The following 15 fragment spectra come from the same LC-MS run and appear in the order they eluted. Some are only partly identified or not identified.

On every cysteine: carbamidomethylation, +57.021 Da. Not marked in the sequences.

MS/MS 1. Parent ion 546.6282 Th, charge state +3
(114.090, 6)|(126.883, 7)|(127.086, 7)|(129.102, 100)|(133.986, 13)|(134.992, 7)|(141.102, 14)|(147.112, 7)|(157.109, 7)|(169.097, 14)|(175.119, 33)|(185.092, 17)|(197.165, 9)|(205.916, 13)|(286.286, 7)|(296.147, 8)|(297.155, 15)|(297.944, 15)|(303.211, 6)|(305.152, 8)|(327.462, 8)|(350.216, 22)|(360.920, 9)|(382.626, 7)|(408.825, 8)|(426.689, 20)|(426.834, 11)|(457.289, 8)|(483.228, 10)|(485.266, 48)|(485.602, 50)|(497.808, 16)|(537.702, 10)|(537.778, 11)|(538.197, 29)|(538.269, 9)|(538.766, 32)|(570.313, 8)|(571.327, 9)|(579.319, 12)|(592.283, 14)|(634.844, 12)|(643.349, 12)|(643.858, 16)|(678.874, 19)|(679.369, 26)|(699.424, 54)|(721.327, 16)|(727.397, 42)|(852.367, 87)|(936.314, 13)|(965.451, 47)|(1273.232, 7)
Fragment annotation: y1 = 147.112; y2 = 303.211; y7 = 699.424; y7(2+) = 350.216; y11(2+) = 579.319; y12(2+) = 643.349; y13(2+) = 678.874; y14(2+) = 727.397; y14(3+) = 485.266; b2 = 185.092; y1-H2O = 129.102; y11-H2O(2+) = 570.313; y12-NH3(2+) = 634.844; int. PAQ = 297.155; y14(3+) M+1 = 485.602
Possible identities:
  [Acetyl]-AAPAQQTTQPGGGKRK - 90%

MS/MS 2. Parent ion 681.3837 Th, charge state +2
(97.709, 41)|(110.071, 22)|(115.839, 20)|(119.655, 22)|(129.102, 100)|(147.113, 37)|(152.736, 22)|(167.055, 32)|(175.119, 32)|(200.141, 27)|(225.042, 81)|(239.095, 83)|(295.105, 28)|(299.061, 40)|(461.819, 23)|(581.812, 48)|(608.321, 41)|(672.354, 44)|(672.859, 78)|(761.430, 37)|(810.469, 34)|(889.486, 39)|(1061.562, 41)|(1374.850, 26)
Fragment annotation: y1 = 147.113; y6 = 761.430; y7 = 889.486; y9 = 1061.562; y10(2+) = 581.812; b2 = 200.141; b11(2+) = 608.321; y1-H2O = 129.102; b8-H2O = 810.469; prec-NH3(2+) = 672.859
Possible identities:
  KATTAQKVQQMK - 90%

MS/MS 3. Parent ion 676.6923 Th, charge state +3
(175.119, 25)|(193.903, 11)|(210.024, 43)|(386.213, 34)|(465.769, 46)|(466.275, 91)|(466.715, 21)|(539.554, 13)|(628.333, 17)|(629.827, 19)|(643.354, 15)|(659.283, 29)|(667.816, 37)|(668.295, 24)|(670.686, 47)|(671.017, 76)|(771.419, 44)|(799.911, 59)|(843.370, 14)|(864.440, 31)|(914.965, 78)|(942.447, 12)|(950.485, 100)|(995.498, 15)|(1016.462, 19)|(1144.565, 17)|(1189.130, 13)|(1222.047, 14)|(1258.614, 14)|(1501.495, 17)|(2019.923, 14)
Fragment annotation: y1 = 175.119; y7 = 771.419; y7(2+) = 386.213; y16(2+) = 864.440; y17(2+) = 914.965; y18(2+) = 950.485; b10 = 1016.462; b11 = 1144.565; prec-H2O(3+) = 670.686; prec-NH3(3+) = 671.017
Possible identities:
  KATEGQGSEQKIPGATNRR - 90%

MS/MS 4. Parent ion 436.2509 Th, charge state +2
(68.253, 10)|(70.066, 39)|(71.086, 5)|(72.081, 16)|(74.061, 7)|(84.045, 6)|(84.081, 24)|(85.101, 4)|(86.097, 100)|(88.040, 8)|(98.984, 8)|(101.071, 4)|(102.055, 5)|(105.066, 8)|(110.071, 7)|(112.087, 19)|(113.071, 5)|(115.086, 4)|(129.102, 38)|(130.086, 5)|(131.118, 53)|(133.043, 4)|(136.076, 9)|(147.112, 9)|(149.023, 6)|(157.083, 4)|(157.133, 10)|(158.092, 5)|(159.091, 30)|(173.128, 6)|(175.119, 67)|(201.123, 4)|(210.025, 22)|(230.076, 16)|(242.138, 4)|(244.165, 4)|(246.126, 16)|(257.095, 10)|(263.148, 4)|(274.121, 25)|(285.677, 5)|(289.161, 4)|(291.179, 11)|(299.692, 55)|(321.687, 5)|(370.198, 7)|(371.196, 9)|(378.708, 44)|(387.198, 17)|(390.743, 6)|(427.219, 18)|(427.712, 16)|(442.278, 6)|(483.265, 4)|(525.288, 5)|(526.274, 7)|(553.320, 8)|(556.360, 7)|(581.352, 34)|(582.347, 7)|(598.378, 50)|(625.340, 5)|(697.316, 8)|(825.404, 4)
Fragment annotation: y1 = 175.119; y5 = 598.378; y5(2+) = 299.692; b2 = 274.121; y1-NH3 = 158.092; y5-NH3 = 581.352; y5-NH3(2+) = 291.179; y6-NH3(2+) = 371.196; a2 = 246.126; immonium P = 70.066; immonium L/I = 86.097; immonium R-NH3 = 112.087; immonium C(cam) = 133.043
Possible identities:
  LCPGRIR - 30%

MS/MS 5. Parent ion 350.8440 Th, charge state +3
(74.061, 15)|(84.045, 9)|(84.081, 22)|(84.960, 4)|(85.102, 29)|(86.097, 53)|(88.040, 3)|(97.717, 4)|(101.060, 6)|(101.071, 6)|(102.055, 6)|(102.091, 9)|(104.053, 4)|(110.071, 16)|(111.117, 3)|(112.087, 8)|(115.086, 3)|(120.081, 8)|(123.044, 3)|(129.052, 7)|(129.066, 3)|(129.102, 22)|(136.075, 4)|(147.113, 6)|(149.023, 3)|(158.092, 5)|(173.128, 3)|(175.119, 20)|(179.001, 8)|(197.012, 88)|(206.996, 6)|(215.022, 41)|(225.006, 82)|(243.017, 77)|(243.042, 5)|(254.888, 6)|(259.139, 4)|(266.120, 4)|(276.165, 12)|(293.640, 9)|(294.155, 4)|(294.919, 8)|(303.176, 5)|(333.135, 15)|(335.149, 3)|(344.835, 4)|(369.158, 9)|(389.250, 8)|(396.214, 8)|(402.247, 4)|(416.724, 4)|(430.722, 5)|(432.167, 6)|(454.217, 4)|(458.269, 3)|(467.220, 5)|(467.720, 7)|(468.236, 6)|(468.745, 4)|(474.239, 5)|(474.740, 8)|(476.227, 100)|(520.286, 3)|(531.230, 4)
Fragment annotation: y1 = 175.119; y2 = 276.165; y3 = 389.250; y4 = 520.286; y6(2+) = 396.214; y7(2+) = 476.227; b4 = 531.230; b4(2+) = 266.120; y1-NH3 = 158.092; y2-NH3 = 259.139; y7-H2O(2+) = 467.220; y7-NH3(2+) = 467.720; prec-H2O(3+) = 344.835; int. CRD = 432.167; immonium T = 74.061; immonium L/I = 86.097; immonium D = 88.040; immonium M = 104.053; immonium R-NH3 = 112.087
Possible identities:
  VCRDMITR - 99%

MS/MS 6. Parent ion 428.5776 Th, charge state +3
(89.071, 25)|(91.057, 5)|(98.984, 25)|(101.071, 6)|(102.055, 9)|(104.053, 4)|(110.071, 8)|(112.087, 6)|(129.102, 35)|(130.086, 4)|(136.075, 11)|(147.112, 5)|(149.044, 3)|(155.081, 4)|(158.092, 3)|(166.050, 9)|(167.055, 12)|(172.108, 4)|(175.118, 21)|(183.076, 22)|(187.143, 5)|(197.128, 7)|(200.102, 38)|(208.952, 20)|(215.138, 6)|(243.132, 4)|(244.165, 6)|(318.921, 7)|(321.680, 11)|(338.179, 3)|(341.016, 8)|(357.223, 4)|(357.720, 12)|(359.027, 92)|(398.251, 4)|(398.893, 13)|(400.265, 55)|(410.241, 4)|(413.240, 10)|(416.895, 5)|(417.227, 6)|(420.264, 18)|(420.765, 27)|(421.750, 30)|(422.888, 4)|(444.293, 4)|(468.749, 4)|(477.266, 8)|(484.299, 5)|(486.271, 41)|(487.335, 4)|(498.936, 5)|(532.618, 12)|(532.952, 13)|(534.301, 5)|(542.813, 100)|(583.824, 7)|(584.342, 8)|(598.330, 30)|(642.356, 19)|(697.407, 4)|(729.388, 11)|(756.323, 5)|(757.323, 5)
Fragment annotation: y1 = 175.118; y7(2+) = 357.720; y8(2+) = 421.750; y9(2+) = 486.271; y10(2+) = 542.813; b2 = 200.102; y1-NH3 = 158.092; y4-NH3 = 484.299; y7-NH3 = 697.407; y8-NH3(2+) = 413.240; y9-H2O(2+) = 477.266; y10-NH3(2+) = 534.301; y11-NH3(2+) = 598.330; b2-NH3 = 183.076; a2 = 172.108; prec(2+) = 642.356; immonium Q = 101.071; immonium E = 102.055; immonium R-NH3 = 112.087
Possible identities:
  AQLEQGGVGIRR - 90%

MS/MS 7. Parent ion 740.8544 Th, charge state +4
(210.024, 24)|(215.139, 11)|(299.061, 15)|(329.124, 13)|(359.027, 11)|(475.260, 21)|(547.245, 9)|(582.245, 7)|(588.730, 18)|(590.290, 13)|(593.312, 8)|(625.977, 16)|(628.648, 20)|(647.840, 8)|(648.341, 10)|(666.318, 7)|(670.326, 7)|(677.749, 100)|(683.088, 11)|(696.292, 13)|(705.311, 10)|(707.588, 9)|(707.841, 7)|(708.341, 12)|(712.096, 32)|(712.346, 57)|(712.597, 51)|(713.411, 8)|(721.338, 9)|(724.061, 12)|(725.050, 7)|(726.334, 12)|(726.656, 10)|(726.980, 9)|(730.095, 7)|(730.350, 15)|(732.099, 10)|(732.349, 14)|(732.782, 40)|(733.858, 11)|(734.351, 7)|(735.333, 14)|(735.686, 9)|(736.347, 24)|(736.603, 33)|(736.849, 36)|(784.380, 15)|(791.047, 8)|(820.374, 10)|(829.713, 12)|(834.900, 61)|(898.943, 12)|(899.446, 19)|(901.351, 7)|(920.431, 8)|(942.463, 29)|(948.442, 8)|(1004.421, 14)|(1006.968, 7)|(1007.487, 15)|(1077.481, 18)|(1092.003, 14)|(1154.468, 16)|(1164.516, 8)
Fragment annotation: y5 = 475.260; y6 = 590.290; y7 = 705.311; y13(2+) = 733.858; y14(2+) = 784.380; y15(2+) = 834.900; y16(2+) = 898.943; y17(2+) = 942.463; y17(3+) = 628.648; y18(2+) = 1006.968; y26(4+) = 712.096; b8 = 820.374; b9 = 948.442; b10 = 1077.481; b11 = 1164.516; b21(3+) = 791.047; prec-H2O(4+) = 736.347; prec-NH3(4+) = 736.603; y26(4+) M+1 = 712.346; y26(4+) M+2 = 712.597; prec-NH3(4+) M+1 = 736.849; y16(2+) M+1 = 899.446
Possible identities:
  DSRVSTSSQESKTTNVRQTYDDGAATR - 90%

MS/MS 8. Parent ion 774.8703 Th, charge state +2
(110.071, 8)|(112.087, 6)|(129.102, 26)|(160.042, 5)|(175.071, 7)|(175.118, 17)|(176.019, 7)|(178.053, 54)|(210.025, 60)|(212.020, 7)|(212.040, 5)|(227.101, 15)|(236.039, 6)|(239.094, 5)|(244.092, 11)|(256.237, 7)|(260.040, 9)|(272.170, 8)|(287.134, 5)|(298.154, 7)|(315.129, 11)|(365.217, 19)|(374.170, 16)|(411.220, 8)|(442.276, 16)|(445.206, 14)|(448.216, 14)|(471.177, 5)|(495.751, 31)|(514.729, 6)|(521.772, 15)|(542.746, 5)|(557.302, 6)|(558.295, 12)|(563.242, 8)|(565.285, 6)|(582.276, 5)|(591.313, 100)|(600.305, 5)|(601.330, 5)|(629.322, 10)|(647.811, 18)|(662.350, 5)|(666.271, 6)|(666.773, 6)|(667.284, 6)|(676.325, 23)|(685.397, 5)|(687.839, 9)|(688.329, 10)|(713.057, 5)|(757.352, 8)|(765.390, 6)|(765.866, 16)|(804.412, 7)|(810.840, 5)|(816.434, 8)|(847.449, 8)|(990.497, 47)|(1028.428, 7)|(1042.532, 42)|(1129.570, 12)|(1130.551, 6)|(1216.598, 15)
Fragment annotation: y1 = 175.118; y2 = 272.170; y4 = 442.276; y5 = 557.302; y6 = 685.397; y7 = 816.434; y9 = 1042.532; y9(2+) = 521.772; y10 = 1129.570; y10(2+) = 565.285; y11 = 1216.598; y13(2+) = 687.839; b2 = 175.071; b3-H2O = 244.092; b4-H2O = 315.129; prec-H2O(2+) = 765.866; immonium R-NH3 = 112.087
Possible identities:
  SSSASSPEMKDGLPR - 99%

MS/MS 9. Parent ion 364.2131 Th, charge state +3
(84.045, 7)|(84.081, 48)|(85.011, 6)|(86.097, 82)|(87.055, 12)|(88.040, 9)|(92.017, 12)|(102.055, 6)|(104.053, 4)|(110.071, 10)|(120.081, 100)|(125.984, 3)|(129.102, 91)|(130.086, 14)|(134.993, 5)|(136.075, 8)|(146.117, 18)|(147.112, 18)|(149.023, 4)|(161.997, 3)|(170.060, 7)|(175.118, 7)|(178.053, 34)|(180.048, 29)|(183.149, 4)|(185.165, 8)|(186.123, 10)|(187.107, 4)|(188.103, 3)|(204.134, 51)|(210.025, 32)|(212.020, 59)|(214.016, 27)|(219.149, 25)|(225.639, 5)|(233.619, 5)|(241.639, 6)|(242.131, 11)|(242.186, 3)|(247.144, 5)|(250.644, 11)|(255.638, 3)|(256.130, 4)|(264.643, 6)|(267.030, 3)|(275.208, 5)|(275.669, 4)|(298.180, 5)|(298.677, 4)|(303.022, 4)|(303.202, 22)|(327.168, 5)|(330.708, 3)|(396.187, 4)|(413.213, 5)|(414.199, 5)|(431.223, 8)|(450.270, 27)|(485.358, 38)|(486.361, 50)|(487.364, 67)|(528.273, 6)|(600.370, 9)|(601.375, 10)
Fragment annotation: y1 = 147.112; y2 = 204.134; y3 = 303.202; y4 = 450.270; y4(2+) = 225.639; y6(2+) = 330.708; b4 = 431.223; b5 = 528.273; b5(2+) = 264.643; y1-H2O = 129.102; y1-NH3 = 130.086; y2-H2O = 186.123; y2-NH3 = 187.107; b3-NH3 = 327.168; b4-H2O = 413.213; b4-NH3 = 414.199; b5-H2O(2+) = 255.638; b5-NH3(2+) = 256.130; a1 = 87.055; a2 = 188.103; immonium K-NH3 = 84.081; immonium L/I = 86.097; immonium F = 120.081
Possible identities:
  NTKSPLFVGK - 99%

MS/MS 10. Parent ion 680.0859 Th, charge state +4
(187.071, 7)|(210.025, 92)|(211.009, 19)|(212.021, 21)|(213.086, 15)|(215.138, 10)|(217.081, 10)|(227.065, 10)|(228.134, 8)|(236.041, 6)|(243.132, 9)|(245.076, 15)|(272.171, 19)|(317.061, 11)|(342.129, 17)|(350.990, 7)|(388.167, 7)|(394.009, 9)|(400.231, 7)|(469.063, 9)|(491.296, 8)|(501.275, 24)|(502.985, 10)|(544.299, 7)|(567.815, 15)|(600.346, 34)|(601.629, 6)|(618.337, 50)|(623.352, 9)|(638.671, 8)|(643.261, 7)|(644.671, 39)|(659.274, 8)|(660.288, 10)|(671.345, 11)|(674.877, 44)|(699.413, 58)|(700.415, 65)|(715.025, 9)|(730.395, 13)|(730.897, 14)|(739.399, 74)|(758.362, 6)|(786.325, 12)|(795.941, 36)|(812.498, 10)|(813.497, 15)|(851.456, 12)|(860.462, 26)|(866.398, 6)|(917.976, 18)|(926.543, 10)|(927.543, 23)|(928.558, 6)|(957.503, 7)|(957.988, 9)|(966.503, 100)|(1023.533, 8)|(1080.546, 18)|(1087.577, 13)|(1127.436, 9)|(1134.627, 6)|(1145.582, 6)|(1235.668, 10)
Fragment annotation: y4 = 491.296; y10 = 1134.627; y10(2+) = 567.815; y11 = 1235.668; y11(2+) = 618.337; y12(2+) = 674.877; y13(2+) = 739.399; y14(2+) = 795.941; y15(2+) = 860.462; y16(2+) = 917.976; y17(2+) = 966.503; y17(3+) = 644.671; y18(2+) = 1023.533; y20(2+) = 1080.546; b8 = 786.325; b11 = 1127.436; y13-H2O(2+) = 730.395; y15-H2O(2+) = 851.456; y17-H2O(2+) = 957.503; y17-NH3(2+) = 957.988; int. EG = 187.071; int. PD = 213.086; int. IT = 215.138; int. SE = 217.081; int. ED-H2O = 227.065; int. IE = 243.132; int. ED = 245.076; int. PDE = 342.129; y13-H2O(2+) M+1 = 730.897
Possible identities:
  AIEDEGGNPDEIEITSEGNKKTSKR - 90%

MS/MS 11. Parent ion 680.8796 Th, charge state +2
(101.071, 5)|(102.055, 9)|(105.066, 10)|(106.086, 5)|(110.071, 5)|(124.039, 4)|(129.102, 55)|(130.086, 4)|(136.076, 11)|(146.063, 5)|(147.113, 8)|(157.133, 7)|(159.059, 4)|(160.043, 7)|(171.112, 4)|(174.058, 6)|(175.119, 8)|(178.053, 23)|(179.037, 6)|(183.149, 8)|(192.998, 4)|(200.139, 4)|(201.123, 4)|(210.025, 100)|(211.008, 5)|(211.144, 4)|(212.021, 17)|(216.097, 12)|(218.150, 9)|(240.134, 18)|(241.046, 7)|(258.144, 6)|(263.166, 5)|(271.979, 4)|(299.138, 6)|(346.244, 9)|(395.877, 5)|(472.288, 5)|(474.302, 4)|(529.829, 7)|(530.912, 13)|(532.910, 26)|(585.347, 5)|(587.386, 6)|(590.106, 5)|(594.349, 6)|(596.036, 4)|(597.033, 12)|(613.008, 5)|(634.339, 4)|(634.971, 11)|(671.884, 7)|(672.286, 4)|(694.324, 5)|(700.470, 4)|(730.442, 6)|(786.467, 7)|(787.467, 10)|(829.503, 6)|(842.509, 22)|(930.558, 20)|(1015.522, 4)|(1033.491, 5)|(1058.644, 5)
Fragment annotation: y1 = 147.113; y2 = 218.150; y3 = 346.244; y4 = 474.302; y5 = 587.386; y6 = 700.470; y7 = 829.503; y8 = 930.558; y9 = 1058.644; y9(2+) = 529.829; y10(2+) = 594.349; b1 = 174.058; b8 = 1015.522; y1-H2O = 129.102; y1-NH3 = 130.086; y2-H2O = 200.139; y2-NH3 = 201.123; y10-H2O(2+) = 585.347; a1 = 146.063; immonium Q = 101.071; immonium E = 102.055
Possible identities:
  [Acetyl]-MEKTELIQKAK - 99%

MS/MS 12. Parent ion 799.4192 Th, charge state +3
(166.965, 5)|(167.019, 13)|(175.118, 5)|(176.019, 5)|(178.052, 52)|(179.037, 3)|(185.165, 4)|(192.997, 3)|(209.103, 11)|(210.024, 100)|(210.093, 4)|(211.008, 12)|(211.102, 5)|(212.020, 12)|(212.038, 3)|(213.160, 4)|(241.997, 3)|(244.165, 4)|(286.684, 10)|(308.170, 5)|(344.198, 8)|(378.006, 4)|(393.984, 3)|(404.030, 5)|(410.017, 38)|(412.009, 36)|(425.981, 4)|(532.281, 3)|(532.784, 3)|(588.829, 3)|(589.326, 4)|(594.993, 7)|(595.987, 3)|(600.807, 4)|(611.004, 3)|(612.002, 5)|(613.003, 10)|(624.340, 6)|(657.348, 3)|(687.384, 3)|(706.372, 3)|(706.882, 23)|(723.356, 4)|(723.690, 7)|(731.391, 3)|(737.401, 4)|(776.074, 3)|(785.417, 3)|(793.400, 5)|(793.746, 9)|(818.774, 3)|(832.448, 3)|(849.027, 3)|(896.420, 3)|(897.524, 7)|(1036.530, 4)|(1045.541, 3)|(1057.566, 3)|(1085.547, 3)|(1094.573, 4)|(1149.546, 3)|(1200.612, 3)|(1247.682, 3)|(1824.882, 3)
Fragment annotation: y1 = 175.118; y4(2+) = 286.684; y5 = 687.384; y5(2+) = 344.198; y18(2+) = 1094.573; b2 = 209.103; b3 = 308.170; b9(2+) = 532.281; b10(2+) = 588.829; b11 = 1247.682; b11(2+) = 624.340; b16 = 1824.882; y17-NH3(2+) = 1036.530; b9-H2O = 1045.541; prec-NH3(3+) = 793.746; b9(2+) M+1 = 532.784; b10(2+) M+1 = 589.326
Possible identities:
  AHVETLRQQLAPYSDDLRQR - 90%

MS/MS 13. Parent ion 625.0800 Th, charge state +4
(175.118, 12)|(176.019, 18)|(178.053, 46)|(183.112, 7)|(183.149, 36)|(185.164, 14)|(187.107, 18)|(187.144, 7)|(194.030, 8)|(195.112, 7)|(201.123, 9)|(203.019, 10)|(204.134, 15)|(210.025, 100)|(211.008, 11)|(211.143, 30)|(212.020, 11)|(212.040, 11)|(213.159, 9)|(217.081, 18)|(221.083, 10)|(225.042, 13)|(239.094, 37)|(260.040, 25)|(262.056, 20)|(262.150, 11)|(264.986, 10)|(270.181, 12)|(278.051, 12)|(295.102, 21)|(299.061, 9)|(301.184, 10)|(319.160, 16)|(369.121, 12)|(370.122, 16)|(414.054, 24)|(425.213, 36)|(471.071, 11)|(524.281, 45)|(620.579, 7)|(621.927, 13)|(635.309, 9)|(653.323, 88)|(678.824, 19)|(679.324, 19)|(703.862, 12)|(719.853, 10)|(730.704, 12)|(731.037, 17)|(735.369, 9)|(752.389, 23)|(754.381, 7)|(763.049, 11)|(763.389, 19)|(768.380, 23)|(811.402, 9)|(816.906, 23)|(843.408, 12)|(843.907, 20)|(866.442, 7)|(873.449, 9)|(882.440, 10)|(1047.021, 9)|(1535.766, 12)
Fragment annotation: y1 = 175.118; y2 = 262.150; y3 = 425.213; y4 = 524.281; y5 = 653.323; y6 = 752.389; y18(2+) = 1047.021; y19(3+) = 730.704; y20(3+) = 763.049; b2 = 211.143; b16(2+) = 873.449; y5-H2O = 635.309; y6-NH3 = 735.369; a2 = 183.149; y19(3+) M+1 = 731.037; y20(3+) M+1 = 763.389
Possible identities:
  LPPPPDIKKEISEGDEVEVYSR - 90%

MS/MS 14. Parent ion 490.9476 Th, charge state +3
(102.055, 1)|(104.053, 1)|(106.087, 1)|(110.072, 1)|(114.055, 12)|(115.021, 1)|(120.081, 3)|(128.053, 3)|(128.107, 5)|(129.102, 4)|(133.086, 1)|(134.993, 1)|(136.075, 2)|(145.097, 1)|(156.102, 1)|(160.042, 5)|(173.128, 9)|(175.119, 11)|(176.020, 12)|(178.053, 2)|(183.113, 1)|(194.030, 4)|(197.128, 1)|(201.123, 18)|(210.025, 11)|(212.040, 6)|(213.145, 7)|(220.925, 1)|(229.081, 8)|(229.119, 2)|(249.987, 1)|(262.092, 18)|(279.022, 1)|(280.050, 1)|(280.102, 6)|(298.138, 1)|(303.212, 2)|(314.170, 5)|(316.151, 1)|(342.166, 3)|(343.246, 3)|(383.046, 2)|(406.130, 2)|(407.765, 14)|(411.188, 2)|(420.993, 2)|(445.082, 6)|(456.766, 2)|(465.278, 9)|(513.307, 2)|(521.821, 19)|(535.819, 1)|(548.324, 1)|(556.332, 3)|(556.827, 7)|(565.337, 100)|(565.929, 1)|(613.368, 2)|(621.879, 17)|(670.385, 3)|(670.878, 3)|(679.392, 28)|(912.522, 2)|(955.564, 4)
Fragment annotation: y1 = 175.119; y2 = 303.212; y5(2+) = 343.246; y6(2+) = 407.765; y7(2+) = 465.278; y8(2+) = 521.821; y9(2+) = 565.337; y10(2+) = 621.879; y11(2+) = 679.392; b1 = 114.055; b2 = 229.081; b3 = 342.166; y7-NH3 = 912.522; y7-NH3(2+) = 456.766; y8-NH3(2+) = 513.307; y9-H2O(2+) = 556.332; y9-NH3(2+) = 556.827; y10-NH3(2+) = 613.368; y11-H2O(2+) = 670.385; y11-NH3(2+) = 670.878; b4-H2O = 411.188; a3 = 314.170; int. IS-CO = 173.128; int. IS-H2O = 183.113; int. IS = 201.123; int. DI = 229.119; int. DIS-H2O = 298.138; int. DIS = 316.151; immonium E = 102.055
Possible identities:
  [Acetyl]-ADISLDELIRKR - 50%
  [Acetyl]-ADLSLDELIRKR - 50%
Mass alone cannot separate the I and L versions.

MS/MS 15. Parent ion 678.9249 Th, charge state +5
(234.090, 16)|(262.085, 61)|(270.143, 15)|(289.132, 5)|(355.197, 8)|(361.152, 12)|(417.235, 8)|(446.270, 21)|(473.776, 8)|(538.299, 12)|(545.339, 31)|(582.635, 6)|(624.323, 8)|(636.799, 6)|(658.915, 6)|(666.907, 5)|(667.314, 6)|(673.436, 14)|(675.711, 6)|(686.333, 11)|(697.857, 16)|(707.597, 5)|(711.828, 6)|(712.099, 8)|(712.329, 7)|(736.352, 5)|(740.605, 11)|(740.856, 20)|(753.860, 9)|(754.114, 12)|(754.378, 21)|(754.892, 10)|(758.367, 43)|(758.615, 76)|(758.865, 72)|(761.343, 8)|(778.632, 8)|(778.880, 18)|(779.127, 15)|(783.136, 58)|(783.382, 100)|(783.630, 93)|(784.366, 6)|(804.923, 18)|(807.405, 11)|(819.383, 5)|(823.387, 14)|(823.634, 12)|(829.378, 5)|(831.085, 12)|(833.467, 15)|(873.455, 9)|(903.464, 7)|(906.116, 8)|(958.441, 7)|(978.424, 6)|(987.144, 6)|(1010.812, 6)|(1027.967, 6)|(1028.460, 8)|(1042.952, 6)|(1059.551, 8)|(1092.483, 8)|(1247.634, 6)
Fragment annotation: y4 = 446.270; y5 = 545.339; y6 = 673.436; y7 = 833.467; y7(2+) = 417.235; y8(2+) = 473.776; y9(2+) = 538.299; y11 = 1247.634; y11(2+) = 624.323; y12(2+) = 697.857; y14(2+) = 804.923; y15(2+) = 873.455; y15(3+) = 582.635; y21(3+) = 807.405; y22(3+) = 831.085; y26(3+) = 987.144; y27(3+) = 1010.812; b2 = 262.085; b3 = 361.152; b20-NH3(2+) = 1092.483; a2 = 234.090
Possible identities:
  TCVADESHAGCEKSLHTLFGDELCKVASLR - 99%

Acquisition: Organisms in this study: Homo sapiens and Mus musculus. The digestion used trypsin. Acquired on Q Exactive.